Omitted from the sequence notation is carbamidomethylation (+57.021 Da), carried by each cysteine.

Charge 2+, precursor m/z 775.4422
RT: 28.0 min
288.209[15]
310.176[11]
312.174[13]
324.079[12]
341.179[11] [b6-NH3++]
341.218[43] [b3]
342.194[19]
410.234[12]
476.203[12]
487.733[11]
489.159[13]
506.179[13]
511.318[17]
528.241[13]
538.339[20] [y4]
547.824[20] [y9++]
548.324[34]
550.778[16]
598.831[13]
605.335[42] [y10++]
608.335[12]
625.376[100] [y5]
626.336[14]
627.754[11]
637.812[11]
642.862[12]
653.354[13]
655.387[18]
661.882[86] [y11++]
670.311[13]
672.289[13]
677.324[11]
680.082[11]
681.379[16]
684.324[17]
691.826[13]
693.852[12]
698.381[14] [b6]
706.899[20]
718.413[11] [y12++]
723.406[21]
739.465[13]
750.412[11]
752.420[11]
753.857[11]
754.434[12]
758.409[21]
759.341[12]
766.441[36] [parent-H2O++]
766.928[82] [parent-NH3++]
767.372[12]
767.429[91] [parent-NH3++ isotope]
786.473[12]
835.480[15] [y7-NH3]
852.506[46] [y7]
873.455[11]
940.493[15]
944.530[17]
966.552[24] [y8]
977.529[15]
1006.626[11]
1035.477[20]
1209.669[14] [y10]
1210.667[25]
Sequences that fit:
- NLIDKNNISHLIR: firm
Explained intensity: 49%
Cleavages seen: 8 of 12
Observed mass: 1548.870 Da
Residues the ladder does not order: N7-I8, H10-R13

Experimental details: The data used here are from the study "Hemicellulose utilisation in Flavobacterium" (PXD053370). The sample comes from Flavobacterium sp. F52. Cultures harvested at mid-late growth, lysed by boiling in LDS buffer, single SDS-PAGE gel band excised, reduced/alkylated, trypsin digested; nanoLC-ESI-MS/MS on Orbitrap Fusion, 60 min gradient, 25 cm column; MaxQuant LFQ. Sample conditions: strain: DSM2064 (UW101); material: whole cells; medium: minimal A medium with xyloglucan. The digesting enzyme was trypsin. What were the spectra measured on? Orbitrap Fusion.